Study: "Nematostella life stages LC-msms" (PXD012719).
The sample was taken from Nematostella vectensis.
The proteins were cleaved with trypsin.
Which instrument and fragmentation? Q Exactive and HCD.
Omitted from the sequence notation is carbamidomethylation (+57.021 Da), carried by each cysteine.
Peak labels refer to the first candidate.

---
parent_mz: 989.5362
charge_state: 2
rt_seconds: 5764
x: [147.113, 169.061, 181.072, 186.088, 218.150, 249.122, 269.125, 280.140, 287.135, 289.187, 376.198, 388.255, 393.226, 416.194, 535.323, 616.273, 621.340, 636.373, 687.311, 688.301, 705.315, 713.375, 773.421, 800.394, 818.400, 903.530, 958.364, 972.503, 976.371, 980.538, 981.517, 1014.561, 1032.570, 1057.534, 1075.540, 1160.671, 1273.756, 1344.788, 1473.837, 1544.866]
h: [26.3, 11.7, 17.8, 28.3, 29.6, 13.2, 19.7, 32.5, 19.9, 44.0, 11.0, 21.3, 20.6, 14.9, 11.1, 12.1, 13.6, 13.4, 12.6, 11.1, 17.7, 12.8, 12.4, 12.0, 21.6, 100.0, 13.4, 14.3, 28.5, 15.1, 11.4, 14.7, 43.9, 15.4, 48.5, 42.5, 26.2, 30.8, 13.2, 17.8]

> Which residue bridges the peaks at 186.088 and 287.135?
They sit 101.047 apart, and that matches threonine (T) (residue mass 101.048).

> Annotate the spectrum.
147.113 y(1), 169.061 b(2)-NH3, 186.088 b(2), 218.150 y(2), 249.122 int(TF), 269.125 b(3)-H2O, 287.135 b(3), 289.187 y(3), 388.255 y(4), 416.194 b(4)-H2O, 535.323 y(5), 616.273 b(6)-H2O, 636.373 y(6), 687.311 b(7)-H2O, 688.301 b(7)-NH3, 705.315 b(7), 713.375 b(14)-H2O 2+, 800.394 b(8)-H2O, 818.400 b(8), 903.530 y(9), 980.538 p-H2O 2+, 1014.561 y(10)-H2O, 1032.570 y(10), 1057.534 b(10)-H2O, 1075.540 b(10), 1160.671 y(11), 1273.756 y(12), 1344.788 y(13), 1473.837 y(14), 1544.866 y(15)

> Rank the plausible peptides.
GQTFAEALKEPGLTFVAAK 99%